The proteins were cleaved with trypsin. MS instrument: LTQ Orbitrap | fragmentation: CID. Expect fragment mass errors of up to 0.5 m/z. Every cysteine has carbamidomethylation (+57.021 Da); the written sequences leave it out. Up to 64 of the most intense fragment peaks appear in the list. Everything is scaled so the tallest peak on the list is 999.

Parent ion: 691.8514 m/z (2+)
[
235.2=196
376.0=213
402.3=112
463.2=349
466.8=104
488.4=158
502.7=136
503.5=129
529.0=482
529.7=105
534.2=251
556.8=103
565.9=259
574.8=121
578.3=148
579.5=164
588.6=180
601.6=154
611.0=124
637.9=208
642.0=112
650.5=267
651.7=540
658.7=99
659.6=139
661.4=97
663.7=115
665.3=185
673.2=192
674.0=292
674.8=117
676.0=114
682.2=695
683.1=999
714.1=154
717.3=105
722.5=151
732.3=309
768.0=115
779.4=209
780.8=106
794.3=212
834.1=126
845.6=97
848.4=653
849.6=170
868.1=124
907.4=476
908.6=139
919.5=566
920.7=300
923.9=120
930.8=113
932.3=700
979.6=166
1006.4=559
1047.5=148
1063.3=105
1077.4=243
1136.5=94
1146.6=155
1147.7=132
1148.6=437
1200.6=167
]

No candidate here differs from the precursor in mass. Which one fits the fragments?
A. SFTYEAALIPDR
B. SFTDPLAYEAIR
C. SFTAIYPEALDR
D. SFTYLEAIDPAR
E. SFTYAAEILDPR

B, that is, SFTDPLAYEAIR. Matched b and y ion counts: 4 for A, 11 for B, 7 for C, 5 for D and 4 for E.

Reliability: 99%
Labelled peaks: precursor-H2O^2+ (683.1) | y(8) (932.3) | y(5) (651.7) | y(10) (1148.6) | b(7) (732.3) | b(10)-H2O (1077.4) | b(2) (235.2) | y(4) (488.4) | y(6) (722.5) | y(9) (1047.5) | y(10)^2+ (574.8) | y(8)^2+ (466.8) | b(6) (661.4)